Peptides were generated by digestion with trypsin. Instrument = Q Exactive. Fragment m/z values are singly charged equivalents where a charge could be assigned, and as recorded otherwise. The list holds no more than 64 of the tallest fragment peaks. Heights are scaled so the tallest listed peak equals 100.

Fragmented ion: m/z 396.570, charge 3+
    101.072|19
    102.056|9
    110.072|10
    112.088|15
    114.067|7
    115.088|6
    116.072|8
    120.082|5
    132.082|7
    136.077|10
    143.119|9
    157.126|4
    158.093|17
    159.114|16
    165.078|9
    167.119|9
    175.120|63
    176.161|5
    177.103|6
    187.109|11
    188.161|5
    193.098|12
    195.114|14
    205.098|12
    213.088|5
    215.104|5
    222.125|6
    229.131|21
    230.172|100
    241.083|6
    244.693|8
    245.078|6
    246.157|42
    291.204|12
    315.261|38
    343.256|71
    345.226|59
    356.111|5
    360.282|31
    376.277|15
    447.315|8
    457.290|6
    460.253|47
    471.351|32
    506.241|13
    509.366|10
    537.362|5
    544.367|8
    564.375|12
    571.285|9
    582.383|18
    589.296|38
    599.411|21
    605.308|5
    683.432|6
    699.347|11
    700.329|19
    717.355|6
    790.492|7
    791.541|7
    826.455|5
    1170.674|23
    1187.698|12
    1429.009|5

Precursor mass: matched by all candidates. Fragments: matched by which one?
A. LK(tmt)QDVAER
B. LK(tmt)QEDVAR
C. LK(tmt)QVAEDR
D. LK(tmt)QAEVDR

Choose B, LK(tmt)QEDVAR. Counting the matched b and y ions gives 5 for A, 8 for B, 5 for C and 6 for D.

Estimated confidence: very strong
Fragment ions: tag ion (230.172), y1 (175.120), y3 (345.226), y4 (460.253), y2 (246.157), y5 (589.296), b2 (471.351), y2-NH3 (229.131), b3 (599.411), y6-NH3 (700.329), imm(Q) (101.072), b3-NH3 (582.383), y1-NH3 (158.093), imm(R-NH3) (112.088), parent (1187.698), b3-H2O++ (291.204), y6-H2O (699.347), y5-H2O (571.285), imm(E) (102.056), y6 (717.355), b5-NH3 (826.455)